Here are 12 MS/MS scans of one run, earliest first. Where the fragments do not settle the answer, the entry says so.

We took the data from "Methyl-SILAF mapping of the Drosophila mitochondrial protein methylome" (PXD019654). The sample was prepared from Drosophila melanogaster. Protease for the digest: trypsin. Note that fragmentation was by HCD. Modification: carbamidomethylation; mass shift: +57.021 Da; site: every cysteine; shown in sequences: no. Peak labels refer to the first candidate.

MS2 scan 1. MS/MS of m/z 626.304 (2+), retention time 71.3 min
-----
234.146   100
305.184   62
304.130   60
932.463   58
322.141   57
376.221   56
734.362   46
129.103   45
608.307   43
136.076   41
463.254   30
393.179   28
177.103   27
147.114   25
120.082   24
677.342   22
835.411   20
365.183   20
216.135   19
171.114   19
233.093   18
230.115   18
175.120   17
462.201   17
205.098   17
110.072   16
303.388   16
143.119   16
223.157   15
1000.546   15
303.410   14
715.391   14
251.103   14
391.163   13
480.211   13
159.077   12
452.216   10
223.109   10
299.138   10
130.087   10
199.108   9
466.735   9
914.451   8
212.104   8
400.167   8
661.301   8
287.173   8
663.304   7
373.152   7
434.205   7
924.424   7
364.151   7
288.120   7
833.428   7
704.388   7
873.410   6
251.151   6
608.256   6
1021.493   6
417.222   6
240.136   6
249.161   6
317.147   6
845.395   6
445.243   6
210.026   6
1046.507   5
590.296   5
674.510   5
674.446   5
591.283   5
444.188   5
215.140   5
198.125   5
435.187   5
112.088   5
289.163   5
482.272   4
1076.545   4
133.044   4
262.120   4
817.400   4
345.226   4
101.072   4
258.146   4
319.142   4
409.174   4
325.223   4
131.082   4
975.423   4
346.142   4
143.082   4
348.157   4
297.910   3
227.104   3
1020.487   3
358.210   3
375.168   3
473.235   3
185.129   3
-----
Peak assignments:
y1 +R: 175.12
y2 +N: 289.16
y3 +Q: 417.22
y5 +PY: 677.34
y6 +G: 734.36
y7 +T: 835.41
y8 +P: 932.46
y8++: 466.74
y9 +N: 1046.51
b2 +GF: 205.10
b3 +N: 319.14
y7-H2O: 817.40
y8-H2O: 914.45
a2: 177.10
imm Q: 101.07
imm R-NH3: 112.09
imm F: 120.08
imm Y: 136.08
Best hit: GFNPTGPYQNR selected as M+1
Estimated probability: 99%
PTMs: none
Monoisotopic mass: 1249.5840 Da
Intensity explained: 23%
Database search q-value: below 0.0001
Protein match: Ubiquinone biosynthesis monooxygenase COQ6, mitochondrial (Coq6, Q9VMQ5)
Protein's organism: Drosophila melanogaster
Neutral mass: 1250.593 Da (M+1 peak)
Order not fixed by the main ion series: G1-F2, P7-Y8

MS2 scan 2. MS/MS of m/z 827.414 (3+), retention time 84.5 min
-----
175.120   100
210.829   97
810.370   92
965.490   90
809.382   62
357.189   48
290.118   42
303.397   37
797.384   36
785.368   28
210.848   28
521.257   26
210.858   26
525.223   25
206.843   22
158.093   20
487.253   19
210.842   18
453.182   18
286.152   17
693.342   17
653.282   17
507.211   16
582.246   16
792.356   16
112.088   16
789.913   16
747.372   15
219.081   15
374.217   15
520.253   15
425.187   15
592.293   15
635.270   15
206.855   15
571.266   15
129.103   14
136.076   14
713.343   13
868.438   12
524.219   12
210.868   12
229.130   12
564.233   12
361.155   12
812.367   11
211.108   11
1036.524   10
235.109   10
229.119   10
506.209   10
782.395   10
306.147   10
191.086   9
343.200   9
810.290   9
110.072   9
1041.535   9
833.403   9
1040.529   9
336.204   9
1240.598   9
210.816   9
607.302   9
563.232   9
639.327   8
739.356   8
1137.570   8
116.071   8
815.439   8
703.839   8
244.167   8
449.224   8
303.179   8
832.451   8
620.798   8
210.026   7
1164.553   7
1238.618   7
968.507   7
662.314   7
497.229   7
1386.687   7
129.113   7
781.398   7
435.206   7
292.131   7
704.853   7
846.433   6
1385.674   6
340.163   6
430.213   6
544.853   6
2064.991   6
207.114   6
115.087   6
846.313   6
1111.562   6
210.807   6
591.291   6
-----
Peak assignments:
y1 +R: 175.12
y5: 639.33
y8 +GTA: 868.44
y9 +P: 965.49
y10 +A: 1036.52
y11 +T: 1137.57
y12 +T: 1238.62
b3 +VVH: 336.20
b11++: 571.27
b12 +V: 1240.60
b12++: 620.80
y1-NH3: 158.09
y6-NH3: 693.34
b13-H2O++: 662.31
b14-NH3++: 713.34
b16-NH3++: 797.38
internal GTAM: 361.16
imm H: 110.07
imm R-NH3: 112.09
imm R: 129.11
imm Y: 136.08
Best hit: VVHNYGHGGYGVTTAPGTAMYAVR selected as M+2
Estimated probability: 90%
PTMs: none
Monoisotopic mass: 2477.1910 Da
Intensity explained: 26%
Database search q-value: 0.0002
Neutral mass: 2479.220 Da (M+2 peak)
Order not fixed by the main ion series: V1-H3, N4-G11, G17-A19, M20-V23

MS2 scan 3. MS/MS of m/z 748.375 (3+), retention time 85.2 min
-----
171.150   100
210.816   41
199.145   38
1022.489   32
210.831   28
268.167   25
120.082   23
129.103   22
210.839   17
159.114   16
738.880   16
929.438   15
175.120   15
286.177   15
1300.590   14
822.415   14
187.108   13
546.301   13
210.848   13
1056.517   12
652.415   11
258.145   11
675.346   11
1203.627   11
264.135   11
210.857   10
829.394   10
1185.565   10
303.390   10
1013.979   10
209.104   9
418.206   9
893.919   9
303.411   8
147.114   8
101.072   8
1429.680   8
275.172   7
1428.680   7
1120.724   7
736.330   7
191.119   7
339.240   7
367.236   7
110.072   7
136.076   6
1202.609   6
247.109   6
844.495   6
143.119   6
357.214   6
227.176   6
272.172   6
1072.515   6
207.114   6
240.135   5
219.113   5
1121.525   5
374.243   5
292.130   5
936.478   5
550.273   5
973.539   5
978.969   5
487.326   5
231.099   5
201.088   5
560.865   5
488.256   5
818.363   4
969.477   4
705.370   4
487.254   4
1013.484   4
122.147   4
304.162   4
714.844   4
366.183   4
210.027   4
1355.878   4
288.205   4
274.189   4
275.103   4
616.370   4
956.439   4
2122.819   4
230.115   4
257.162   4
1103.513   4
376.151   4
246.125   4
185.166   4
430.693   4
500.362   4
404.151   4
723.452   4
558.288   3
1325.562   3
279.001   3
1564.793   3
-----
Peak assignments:
y1 +R: 175.12
y2 +E: 304.16
y3 +N: 418.21
y4 +K: 546.30
y5 +E: 675.35
y6 +F: 822.42
y7 +F: 969.48
y8 +S: 1056.52
y9 +E: 1185.57
y10 +D: 1300.59
y11 +K: 1428.68
y11++: 714.84
y13++ +TQ: 829.39
y14++ +E: 893.92
y15++ +A: 929.44
y16++ +V: 978.97
y17++ +S: 1022.49
b2 +VV: 199.15
b3 +S: 286.18
y17-H2O++: 1013.48
y17-NH3++: 1013.98
b3-H2O: 268.17
b4-H2O: 367.24
a2: 171.15
internal VS-CO: 159.11
internal VS: 187.11
internal AE: 201.09
internal TQ: 230.12
internal ET: 231.10
internal EK-H2O: 240.14
internal QK: 257.16
internal EK: 258.15
internal VSVA: 357.21
internal ETQK: 487.25
imm Q: 101.07
imm F: 120.08
y11 13C: 1429.68
Best hit: VVSVAETQKDESFFEKNER selected as M+1
Estimated probability: 99%
PTMs: none
Monoisotopic mass: 2241.0913 Da
Intensity explained: 53%
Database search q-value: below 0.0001
Protein match: RH04289p (SdhC, Q8MYW1)
Protein's organism: Drosophila melanogaster
Neutral mass: 2242.103 Da (M+1 peak)
Order not fixed by the main ion series: T7-Q8

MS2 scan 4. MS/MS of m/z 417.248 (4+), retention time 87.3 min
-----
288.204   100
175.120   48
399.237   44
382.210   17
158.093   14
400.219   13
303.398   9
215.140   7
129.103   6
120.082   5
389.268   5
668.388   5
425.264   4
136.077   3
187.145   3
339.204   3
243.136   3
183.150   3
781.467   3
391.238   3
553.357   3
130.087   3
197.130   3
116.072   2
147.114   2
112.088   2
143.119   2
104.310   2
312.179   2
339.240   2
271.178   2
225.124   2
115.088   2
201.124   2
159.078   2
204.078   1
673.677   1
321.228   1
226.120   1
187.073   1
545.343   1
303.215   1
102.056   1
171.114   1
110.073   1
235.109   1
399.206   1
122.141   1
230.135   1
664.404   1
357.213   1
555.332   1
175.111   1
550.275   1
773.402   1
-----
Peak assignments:
y1 +R: 175.12
y2 +H: 312.18
y3 +L: 425.26
y4 +K: 553.36
y5 +D: 668.39
y6 +L: 781.47
y6++: 391.24
y9++ +NTL: 555.33
b3 +KPI: 339.24
y1-NH3: 158.09
b3-H2O: 321.23
internal LDK: 357.21
imm H: 110.07
imm R-NH3: 112.09
Best hit: KPIN(+0.98)TNTLLDKLHR selected as M+2
Estimated probability: 55%
Close rivals: KPINTN(+0.98)TLLDKLHR selected as M+2, 15%; KPINTNTLLDKLHR selected as M+3, 15%
A deamidated peptide is hard to tell from a heavier isotope of the unmodified one.
Neutral mass: 1664.963 Da (M+2 peak)

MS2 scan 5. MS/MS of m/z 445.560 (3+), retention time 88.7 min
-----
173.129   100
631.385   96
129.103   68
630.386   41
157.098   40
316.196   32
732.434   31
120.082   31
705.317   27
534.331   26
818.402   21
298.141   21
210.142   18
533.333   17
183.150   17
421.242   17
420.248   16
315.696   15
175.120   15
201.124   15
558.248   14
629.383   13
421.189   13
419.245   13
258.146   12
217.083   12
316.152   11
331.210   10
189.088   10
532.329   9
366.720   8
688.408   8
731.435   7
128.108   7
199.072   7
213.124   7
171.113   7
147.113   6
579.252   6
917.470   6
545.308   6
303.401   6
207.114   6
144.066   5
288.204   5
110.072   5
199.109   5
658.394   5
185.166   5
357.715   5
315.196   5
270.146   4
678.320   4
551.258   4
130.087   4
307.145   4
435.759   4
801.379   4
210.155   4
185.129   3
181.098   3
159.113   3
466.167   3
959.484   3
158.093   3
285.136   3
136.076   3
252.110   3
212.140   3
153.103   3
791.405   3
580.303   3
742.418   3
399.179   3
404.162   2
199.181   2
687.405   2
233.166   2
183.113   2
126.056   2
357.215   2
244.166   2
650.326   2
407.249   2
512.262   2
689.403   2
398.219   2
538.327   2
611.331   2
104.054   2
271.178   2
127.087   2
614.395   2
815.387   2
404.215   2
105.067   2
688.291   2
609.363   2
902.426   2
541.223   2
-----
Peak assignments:
y1 +K: 147.11
y2 +C: 307.15
y3 +N: 421.19
y4 +H: 558.25
y5 +F: 705.32
y6 +I: 818.40
y7 +V: 917.47
b2 +SI: 201.12
b3 +D: 316.15
y1-H2O: 129.10
y1-NH3: 130.09
y3-NH3: 404.16
y4-NH3: 541.22
y5-NH3: 688.29
y6-NH3: 801.38
b2-H2O: 183.11
b3-H2O: 298.14
a2: 173.13
internal IFH: 398.22
internal FHN: 399.18
internal IFHN: 512.26
imm H: 110.07
imm F: 120.08
Best hit: SIDTVIFHNCK selected as M+1
Estimated probability: 99%
PTMs: only the fixed ones
Monoisotopic mass: 1332.6496 Da
Intensity explained: 35%
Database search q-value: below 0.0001
Neutral mass: 1333.658 Da (M+1 peak)
Order not fixed by the main ion series: S1-I2

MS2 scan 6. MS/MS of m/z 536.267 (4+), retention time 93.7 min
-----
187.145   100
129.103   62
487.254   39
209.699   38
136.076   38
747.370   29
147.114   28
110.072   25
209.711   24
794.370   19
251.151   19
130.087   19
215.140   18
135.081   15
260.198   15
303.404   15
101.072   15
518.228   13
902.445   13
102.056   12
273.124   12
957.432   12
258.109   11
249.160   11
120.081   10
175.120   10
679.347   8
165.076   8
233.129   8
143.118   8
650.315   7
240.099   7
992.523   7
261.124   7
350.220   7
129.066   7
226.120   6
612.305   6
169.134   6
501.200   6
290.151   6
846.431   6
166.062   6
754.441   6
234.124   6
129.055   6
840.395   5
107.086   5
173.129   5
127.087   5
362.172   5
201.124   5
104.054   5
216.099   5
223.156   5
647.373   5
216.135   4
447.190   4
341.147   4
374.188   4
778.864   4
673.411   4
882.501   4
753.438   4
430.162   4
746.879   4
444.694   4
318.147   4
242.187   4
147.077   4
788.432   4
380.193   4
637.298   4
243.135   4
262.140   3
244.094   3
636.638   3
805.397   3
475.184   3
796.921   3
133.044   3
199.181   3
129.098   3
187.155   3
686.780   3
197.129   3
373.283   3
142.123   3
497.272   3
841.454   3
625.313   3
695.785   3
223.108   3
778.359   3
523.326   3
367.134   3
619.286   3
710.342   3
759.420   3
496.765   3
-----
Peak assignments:
y1 +K: 147.11
y2 +L: 260.20
y3 +L: 373.28
y3++: 187.15
y5 +HY: 673.41
y6 +D: 788.43
y8 +GF: 992.52
y8++: 496.77
y12++: 778.36
b2 +TL: 215.14
y1-H2O: 129.10
y1-NH3: 130.09
y2-H2O: 242.19
b2-H2O: 197.13
internal IHE: 380.19
imm Q: 101.07
imm E: 102.06
imm H: 110.07
imm F: 120.08
imm C(cam): 133.04
imm Y: 136.08
y8++ 13C: 497.27
y12++ 13C: 778.86
Best hit: TLEQIHECHGFDHYLLK selected as M+2
Estimated probability: 99%
PTMs: only the fixed ones
Monoisotopic mass: 2139.0208 Da
Intensity explained: 40%
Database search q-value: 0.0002
Protein match: Large ribosomal subunit protein bL28m (mRpL28, Q9VMX0)
Protein's organism: Drosophila melanogaster
Neutral mass: 2141.039 Da (M+2 peak)
Order not fixed by the main ion series: T1-L2, E3-I5, H6-H9, G10-F11, H13-Y14

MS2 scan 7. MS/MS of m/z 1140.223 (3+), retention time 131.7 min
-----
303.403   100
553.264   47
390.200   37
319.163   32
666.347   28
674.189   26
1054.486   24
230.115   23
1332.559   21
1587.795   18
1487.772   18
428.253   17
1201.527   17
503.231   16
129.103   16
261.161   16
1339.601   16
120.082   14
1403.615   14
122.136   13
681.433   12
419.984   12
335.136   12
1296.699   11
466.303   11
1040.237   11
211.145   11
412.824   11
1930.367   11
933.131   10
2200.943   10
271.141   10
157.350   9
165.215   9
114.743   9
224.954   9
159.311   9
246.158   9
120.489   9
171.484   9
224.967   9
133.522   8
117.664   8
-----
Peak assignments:
y3 +GDK: 319.16
y4 +A: 390.20
y5 +Y: 553.26
y6 +I: 666.35
y9 +CDI: 1054.49
y10 +M(+15.99): 1201.53
y11 +M: 1332.56
y12 +A: 1403.62
b2 +TQ: 230.12
b6: 681.43
y1-H2O: 129.10
y12-CH4SO: 1339.60
internal VNG: 271.14
internal NGY: 335.14
internal PIIAA: 466.30
Best hit: TQKPIIAAVNGYALGGGCELAMM(+15.99)CDIIYAGDK selected as M+2
Estimated probability: 60%
Close rivals: TQKPIIAAVN(+0.98)GYALGGGCELAMM(+15.99)CDIIYAGDK selected as M+1, 30%
A deamidated peptide is hard to tell from a heavier isotope of the unmodified one.
Protein match: Probable enoyl-CoA hydratase, mitochondrial (Echs1, Q7JR58)
Protein's organism: Drosophila melanogaster
Neutral mass: 3417.647 Da (M+2 peak)

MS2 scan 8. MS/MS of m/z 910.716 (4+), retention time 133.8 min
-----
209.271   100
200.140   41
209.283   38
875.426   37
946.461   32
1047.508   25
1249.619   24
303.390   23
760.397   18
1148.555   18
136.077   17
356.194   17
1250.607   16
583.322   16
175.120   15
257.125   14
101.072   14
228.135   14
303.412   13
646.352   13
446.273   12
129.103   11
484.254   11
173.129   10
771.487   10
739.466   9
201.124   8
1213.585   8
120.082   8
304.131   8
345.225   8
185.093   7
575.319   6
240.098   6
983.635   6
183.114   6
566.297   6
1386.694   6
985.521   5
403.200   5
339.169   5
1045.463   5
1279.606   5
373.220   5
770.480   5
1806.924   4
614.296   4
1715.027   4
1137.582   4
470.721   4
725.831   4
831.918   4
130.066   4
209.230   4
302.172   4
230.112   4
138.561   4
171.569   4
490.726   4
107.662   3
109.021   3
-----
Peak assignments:
y1 +R: 175.12
y3 +GL: 345.23
y4 +T: 446.27
y5 +E: 575.32
y6 +A: 646.35
y7 +N: 760.40
y8 +D: 875.43
y9 +A: 946.46
y10 +T: 1047.51
y11 +T: 1148.56
y12 +T: 1249.62
y32+++: 1137.58
b2 +NI: 228.14
b3 +Q: 356.19
b4 +Q: 484.25
b5 +V: 583.32
b3-NH3: 339.17
b5-NH3: 566.30
a2: 200.14
internal TV-CO: 173.13
internal TV-H2O: 183.11
internal TV: 201.12
internal QQ: 257.13
internal TVT: 302.17
imm Q: 101.07
imm Y: 136.08
Best hit: NIQQVGGTLTTWGDRELVGYTVTTTADNAETGLR selected as M+2
Estimated probability: 90%
PTMs: none
Monoisotopic mass: 3636.8020 Da
Intensity explained: 53%
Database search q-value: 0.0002
Protein match: AT02348p (UQCR-C2, Q9VV75)
Protein's organism: Drosophila melanogaster
Neutral mass: 3638.835 Da (M+2 peak)
Order not fixed by the main ion series: N1-I2, G6-V22, G32-L33

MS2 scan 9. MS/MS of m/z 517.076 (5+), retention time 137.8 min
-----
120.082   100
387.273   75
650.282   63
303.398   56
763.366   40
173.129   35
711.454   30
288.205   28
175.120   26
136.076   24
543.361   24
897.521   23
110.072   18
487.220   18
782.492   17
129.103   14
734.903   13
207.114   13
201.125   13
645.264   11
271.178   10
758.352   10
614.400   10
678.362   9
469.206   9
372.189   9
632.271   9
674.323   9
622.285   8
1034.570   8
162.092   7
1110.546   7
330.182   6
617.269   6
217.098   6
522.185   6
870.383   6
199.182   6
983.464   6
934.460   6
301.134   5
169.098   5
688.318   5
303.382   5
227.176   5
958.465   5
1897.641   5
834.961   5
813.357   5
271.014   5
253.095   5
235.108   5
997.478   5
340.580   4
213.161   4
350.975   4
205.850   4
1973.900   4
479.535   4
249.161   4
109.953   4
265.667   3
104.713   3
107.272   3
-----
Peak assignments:
y1 +R: 175.12
y2 +L: 288.21
y3 +V: 387.27
y5 +GV: 543.36
y6 +A: 614.40
y7 +P: 711.45
y8 +A: 782.49
y9 +D: 897.52
y10 +H: 1034.57
y13++ +TGY: 678.36
y14++ +L: 734.90
y16++ +SL: 834.96
b4: 372.19
b5 +D: 487.22
b6 +Y: 650.28
b7 +I: 763.37
b9 +FS: 997.48
b10 +L: 1110.55
b17++: 934.46
y2-NH3: 271.18
b2-NH3: 169.10
b5-H2O: 469.21
b5-H2O++: 235.11
b6-H2O: 632.27
a6: 622.29
internal SL-CO: 173.13
internal LL-CO: 199.18
internal SL: 201.13
internal VL: 213.16
internal LL: 227.18
internal HD: 253.10
imm H: 110.07
imm F: 120.08
imm Y: 136.08
Best hit: KGGEDYIFSLLTGYHDAPAGVVLR selected as M+3
Estimated probability: 99%
PTMs: none
Monoisotopic mass: 2577.3227 Da
Intensity explained: 75%
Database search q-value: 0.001
Protein match: Cytochrome c1, heme protein, mitochondrial (Cyt-c1, Q9VRL0)
Protein's organism: Drosophila melanogaster
Neutral mass: 2580.344 Da (M+3 peak)
Order not fixed by the main ion series: K1-E4, T12-Y14, G20-V21

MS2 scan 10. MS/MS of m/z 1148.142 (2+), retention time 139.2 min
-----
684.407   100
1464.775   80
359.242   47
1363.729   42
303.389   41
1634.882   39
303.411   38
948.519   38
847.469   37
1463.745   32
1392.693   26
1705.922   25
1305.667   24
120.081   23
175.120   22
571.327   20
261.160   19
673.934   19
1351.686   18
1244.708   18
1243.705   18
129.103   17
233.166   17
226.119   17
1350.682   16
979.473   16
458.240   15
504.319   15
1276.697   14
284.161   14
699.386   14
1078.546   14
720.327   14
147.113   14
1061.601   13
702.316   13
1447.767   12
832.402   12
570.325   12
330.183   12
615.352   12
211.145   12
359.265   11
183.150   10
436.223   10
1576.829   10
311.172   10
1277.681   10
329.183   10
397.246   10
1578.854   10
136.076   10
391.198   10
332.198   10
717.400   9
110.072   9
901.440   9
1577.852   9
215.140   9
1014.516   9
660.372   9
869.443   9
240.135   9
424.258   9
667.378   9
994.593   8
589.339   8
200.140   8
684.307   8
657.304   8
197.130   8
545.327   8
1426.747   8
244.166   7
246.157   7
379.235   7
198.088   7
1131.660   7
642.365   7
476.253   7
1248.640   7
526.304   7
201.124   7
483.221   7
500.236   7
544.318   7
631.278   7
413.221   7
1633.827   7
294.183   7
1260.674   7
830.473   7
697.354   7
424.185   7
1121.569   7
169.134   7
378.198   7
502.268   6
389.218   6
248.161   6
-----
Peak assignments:
y1 +R: 175.12
y2 +A: 246.16
y3 +L: 359.24
y6 +PLD: 684.41
y7 +Y: 847.47
y8 +T: 948.52
y9 +L: 1061.60
y11 +QS: 1276.70
y12 +S: 1363.73
y13 +T: 1464.78
y14 +I: 1577.85
y15 +G: 1634.88
y16 +A: 1705.92
b2 +FL: 261.16
b3 +A: 332.20
b4 +G: 389.22
b5 +S: 476.25
b6 +L: 589.34
b7 +A: 660.37
b8 +G: 717.40
b9 +I: 830.47
y5-NH3: 570.33
y6-NH3: 667.38
b5-H2O: 458.24
b6-H2O: 571.33
b7-H2O: 642.37
b8-H2O: 699.39
a2: 233.17
internal PL-CO: 183.15
internal IT-H2O: 197.13
internal SL: 201.12
internal PL: 211.15
internal IT: 215.14
internal QSL-H2O: 311.17
internal QSL: 329.18
imm F: 120.08
imm Y: 136.08
y14 13C: 1578.85
Best hit: FLAGSLAGITSQSLTYPLDLAR selected as M+1
Estimated probability: 90%
PTMs: none
Monoisotopic mass: 2293.2318 Da
Intensity explained: 51%
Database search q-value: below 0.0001
Protein match: Mitochondrial coenzyme A transporter SLC25A42 (DPCoAC, Q9VDL7)
Protein's organism: Drosophila melanogaster
Neutral mass: 2294.269 Da (M+1 peak)
Order not fixed by the main ion series: F1-L2, Q12-S13, P17-D19

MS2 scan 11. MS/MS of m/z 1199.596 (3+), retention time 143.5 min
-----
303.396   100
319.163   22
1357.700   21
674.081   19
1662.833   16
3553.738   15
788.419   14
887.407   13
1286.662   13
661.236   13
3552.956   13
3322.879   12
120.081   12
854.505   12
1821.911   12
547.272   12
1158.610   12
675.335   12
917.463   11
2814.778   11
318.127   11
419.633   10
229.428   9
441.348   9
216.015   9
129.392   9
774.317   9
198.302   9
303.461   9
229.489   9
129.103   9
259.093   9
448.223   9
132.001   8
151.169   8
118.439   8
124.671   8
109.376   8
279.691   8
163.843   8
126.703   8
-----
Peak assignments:
y3 +GDK: 319.16
y5 +DL: 547.27
y6 +Q: 675.34
y7 +L: 788.42
y8 +E: 917.46
y10 +IQ: 1158.61
y11 +Q: 1286.66
y12 +A: 1357.70
y15 +GTF: 1662.83
b6: 661.24
b7 +L: 774.32
b8 +I: 887.41
y1-H2O: 129.10
internal YNLG: 448.22
imm F: 120.08
Best hit: TDGEEELITNLNDVYNLGTFAQIQELQDLGDK selected as M+1
Estimated probability: 80%
Neutral mass: 3595.766 Da (M+1 peak)

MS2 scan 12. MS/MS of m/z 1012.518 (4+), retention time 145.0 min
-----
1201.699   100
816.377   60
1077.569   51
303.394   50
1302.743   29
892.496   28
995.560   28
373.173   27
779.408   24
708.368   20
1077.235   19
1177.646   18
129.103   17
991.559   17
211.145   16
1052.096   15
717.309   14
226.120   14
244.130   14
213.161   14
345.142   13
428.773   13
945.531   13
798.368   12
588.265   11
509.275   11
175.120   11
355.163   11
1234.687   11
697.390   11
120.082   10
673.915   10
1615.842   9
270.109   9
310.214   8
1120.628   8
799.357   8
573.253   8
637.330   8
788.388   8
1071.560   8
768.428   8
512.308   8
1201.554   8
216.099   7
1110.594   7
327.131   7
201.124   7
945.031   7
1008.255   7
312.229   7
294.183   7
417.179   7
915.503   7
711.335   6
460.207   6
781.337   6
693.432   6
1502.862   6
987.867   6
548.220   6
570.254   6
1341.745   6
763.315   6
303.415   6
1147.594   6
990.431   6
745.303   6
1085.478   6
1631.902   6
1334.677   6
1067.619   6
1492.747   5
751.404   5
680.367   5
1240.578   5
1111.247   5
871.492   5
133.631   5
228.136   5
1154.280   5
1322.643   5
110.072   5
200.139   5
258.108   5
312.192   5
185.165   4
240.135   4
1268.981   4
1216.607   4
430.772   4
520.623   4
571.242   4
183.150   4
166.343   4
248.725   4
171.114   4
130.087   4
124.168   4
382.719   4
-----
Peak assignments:
y1 +R: 175.12
y7++: 428.77
y16++: 871.49
y17++ +F: 945.03
y18++ +T: 995.56
y19++ +L: 1052.10
y20++ +H: 1120.63
y21++ +N: 1177.65
y24++ +NTI: 1341.75
y29+++: 1077.24
b2 +DK: 244.13
b3 +E: 373.17
b4 +S: 460.21
b5 +Q: 588.27
b6 +E: 717.31
b7 +V: 816.38
b10 +PGD: 1085.48
y9-NH3: 1067.62
b2-H2O: 226.12
b3-H2O: 355.16
b5-H2O: 570.25
b5-NH3: 571.24
b7-H2O: 798.37
b7-NH3: 799.36
b14-NH3++: 781.34
a7: 788.39
internal PGD: 270.11
internal ESQ-H2O: 327.13
internal ESQ: 345.14
internal PGDF: 417.18
internal PGDFM: 548.22
imm H: 110.07
imm F: 120.08
y17++ 13C: 945.53
y29+++ 13C: 1077.57
Best hit: DKESQEVPGDFMNTINHLTFESVATVALDRELGLLR selected as M+2
Estimated probability: 45%
Close rivals: DKESQEVPGDFMN(+0.98)TINHLTFESVATVALDRELGLLR selected as M+1, 25%; DKESQEVPGDFMNTIN(+0.98)HLTFESVATVALDRELGLLR selected as M+1, 15%
A deamidated peptide is hard to tell from a heavier isotope of the unmodified one.
Protein match: Probable cytochrome P450 12c1, mitochondrial (Cyp12c1, Q9VVR9)
Protein's organism: Drosophila melanogaster
Neutral mass: 4046.043 Da (M+2 peak)